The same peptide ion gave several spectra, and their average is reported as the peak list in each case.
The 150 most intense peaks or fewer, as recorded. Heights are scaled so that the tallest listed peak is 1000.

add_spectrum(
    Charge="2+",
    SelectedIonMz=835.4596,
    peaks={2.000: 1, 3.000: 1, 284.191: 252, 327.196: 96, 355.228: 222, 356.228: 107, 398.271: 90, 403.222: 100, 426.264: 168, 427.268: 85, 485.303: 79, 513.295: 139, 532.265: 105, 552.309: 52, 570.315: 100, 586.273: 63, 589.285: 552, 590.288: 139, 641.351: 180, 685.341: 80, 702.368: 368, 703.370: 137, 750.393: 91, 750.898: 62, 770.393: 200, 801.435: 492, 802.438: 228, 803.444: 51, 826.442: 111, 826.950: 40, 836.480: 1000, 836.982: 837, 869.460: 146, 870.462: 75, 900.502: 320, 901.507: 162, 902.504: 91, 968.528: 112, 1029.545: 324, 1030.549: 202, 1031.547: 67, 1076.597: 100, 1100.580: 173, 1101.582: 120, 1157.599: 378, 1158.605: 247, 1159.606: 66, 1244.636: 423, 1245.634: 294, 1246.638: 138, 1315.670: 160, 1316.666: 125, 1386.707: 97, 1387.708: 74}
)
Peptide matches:
1. AVLAASGAEVVIGEVER [secure]
PTMs: none; Formula: C72H124N20O25; Theoretical neutral mass: 1668.9046 Da; Bond coverage: 13 of 16; Source protein: D-amino-acid oxidase (DAO, C0PBF8); Species: Zea mays
Interpreted peaks: b3 = 284.191, b4 = 355.228, b4 iso1 = 356.228, a5 = 398.271, y3 = 403.222, b5 = 426.264, b5 iso1 = 427.268, a6 = 485.303, b6 = 513.295, y4 = 532.265, b7-H2O = 552.309, b7 = 570.315, y5 = 589.285, y5 iso1 = 590.288, b8 = 641.351, y6-NH3 = 685.341, y6 = 702.368, y6 iso1 = 703.370, y15++ = 750.393, y15++ iso1 = 750.898, b9 = 770.393, y7 = 801.435, y7 iso1 = 802.438, y7 iso2 = 803.444, precursor-H2O++ = 826.442, precursor-H2O++ iso1 = 826.950, b10 = 869.460, b10 iso1 = 870.462, y8 = 900.502, y8 iso1 = 901.507, y8 iso2 = 902.504, b11 = 968.528, y9 = 1029.545, y9 iso1 = 1030.549, y9 iso2 = 1031.547, y10 = 1100.580, y10 iso1 = 1101.582, y11 = 1157.599, y11 iso1 = 1158.605, y11 iso2 = 1159.606, y12 = 1244.636, y12 iso1 = 1245.634, y12 iso2 = 1246.638, y13 = 1315.670, y13 iso1 = 1316.666, y14 = 1386.707, y14 iso1 = 1387.708

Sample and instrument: Sample origin: Zea mays. Which fragmentation method? CID.